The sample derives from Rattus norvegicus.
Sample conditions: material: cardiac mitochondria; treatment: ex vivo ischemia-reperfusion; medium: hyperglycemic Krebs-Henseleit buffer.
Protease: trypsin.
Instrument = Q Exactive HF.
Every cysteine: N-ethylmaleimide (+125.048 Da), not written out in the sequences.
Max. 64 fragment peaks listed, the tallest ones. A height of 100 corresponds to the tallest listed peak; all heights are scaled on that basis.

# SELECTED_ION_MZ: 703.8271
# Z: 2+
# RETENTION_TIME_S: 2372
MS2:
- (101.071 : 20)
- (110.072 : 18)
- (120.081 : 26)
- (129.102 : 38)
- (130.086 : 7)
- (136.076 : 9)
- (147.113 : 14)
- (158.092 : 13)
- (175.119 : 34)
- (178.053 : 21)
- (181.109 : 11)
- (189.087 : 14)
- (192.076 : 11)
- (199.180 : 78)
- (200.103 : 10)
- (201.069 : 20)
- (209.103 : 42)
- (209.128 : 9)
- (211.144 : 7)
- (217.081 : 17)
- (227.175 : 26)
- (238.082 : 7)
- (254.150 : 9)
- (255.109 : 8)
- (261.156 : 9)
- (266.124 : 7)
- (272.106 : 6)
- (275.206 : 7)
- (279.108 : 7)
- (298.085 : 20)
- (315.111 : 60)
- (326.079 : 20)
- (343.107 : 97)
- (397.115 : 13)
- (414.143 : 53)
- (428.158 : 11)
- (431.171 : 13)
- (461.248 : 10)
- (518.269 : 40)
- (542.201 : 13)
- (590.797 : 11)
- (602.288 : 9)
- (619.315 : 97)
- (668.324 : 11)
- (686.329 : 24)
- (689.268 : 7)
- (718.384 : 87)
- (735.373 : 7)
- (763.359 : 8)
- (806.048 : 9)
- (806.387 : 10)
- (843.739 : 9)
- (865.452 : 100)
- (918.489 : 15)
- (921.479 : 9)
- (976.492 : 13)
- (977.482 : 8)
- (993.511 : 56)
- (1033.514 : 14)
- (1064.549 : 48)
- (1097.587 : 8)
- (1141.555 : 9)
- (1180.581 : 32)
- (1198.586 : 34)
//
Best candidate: NCAQFVTGSQAR
Confidence: 99%
Not ruled out: -
Mods: only the fixed ones; Error: -0.9 ppm; Backbone bonds with an ion: 8 of 11; Protein match: ATP synthase peripheral stalk subunit d, mitochondrial (Atp5pd, P31399); Position in protein: 100-111; Residues whose order the peaks leave open: N1-C2, S9-A11
Matched peaks: 101.07 = imm Q, 120.08 = imm F, 158.09 = y1-NH3, 175.12 = y1, 200.10 = AQ internal, 315.11 = a2, 326.08 = b2-NH3, 343.11 = b2, 397.12 = b3-NH3, 414.14 = b3, 428.16 = CAQ internal, 461.25 = y4, 518.27 = y5, 542.20 = b4, 602.29 = y6-NH3, 619.32 = y6, 689.27 = b5, 718.38 = y7, 865.45 = y8, 976.49 = y9-NH3, 993.51 = y9, 1064.55 = y10